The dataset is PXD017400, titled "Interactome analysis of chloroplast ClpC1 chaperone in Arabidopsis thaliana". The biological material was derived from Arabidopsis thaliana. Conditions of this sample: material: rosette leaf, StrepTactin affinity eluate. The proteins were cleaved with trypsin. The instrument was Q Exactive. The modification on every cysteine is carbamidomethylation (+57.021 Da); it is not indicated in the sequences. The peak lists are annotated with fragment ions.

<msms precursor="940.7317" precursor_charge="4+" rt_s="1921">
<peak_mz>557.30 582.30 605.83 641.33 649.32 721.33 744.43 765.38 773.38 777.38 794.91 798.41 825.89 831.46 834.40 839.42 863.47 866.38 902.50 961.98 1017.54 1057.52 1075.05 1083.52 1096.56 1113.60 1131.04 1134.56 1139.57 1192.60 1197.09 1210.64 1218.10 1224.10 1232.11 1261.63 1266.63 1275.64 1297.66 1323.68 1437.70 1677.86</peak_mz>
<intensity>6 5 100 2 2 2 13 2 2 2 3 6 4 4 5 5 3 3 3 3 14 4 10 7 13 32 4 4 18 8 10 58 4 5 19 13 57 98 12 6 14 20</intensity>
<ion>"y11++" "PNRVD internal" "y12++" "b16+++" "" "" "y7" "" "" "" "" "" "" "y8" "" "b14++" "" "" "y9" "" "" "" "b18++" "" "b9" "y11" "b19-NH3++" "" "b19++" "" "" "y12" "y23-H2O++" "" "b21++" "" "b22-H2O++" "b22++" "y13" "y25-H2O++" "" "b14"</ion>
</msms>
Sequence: VKGYPIWHDPNRVDPFLNENASPPNASPSIVNSK
Estimated probability: 90%
Chemical formula: C169H255N47O51
Calculated monoisotopic mass: 3758.8805 Da
Matched intensity: 81%
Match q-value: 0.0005